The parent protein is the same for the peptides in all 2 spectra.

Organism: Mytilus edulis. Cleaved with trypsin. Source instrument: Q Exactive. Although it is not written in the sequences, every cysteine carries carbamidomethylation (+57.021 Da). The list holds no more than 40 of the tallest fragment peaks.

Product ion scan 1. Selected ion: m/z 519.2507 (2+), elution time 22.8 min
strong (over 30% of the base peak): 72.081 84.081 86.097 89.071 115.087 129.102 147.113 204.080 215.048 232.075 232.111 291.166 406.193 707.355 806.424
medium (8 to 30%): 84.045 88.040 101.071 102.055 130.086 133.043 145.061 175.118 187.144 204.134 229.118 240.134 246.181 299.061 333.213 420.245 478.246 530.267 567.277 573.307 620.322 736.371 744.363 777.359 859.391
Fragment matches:
232.075: b2
707.355: y7
86.097: immonium L/I
806.424: y8
291.166: y3
72.081: immonium V
129.102: y1-18
406.193: y4
147.113: y1
84.081: immonium K-17
204.080: a2
130.086: y1-17
133.043: immonium C(cam)
620.322: y6
204.134: y2
88.040: immonium D
229.118: int(ID)
145.061: int(SG)
Top hit: ACVSTIDSGK
How sure: almost certain, 99%
Alternative assignments: none found

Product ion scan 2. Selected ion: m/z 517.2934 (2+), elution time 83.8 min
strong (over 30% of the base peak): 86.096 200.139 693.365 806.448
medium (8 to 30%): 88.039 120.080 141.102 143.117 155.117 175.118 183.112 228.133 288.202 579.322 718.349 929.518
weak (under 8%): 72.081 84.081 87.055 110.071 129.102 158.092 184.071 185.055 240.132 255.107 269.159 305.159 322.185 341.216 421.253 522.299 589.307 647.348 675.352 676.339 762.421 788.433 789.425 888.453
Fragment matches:
200.139: a2
806.448: y7
86.096: immonium L/I
693.365: y6
228.133: b2
175.118: y1
579.322: y5
120.080: immonium F
676.339: y6-17
789.425: y7-17
72.081: immonium V
305.159: y2-17
341.216: b3
158.092: y1-17
421.253: y3
322.185: y2
675.352: y6-18
788.433: y7-18
87.055: a1
522.299: y4
Top hit: NILNGTVFR
How sure: almost certain, 99%
Alternative assignments: none found

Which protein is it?
Isocitrate dehydrogenase [NADP] (MEDL_67662, A0A8S3VHW6).

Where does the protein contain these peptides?
NILNGTVFR (139-147), ACVSTIDSGK (399-408).

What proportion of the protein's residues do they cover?
4% of the sequence (19 out of 448 residues).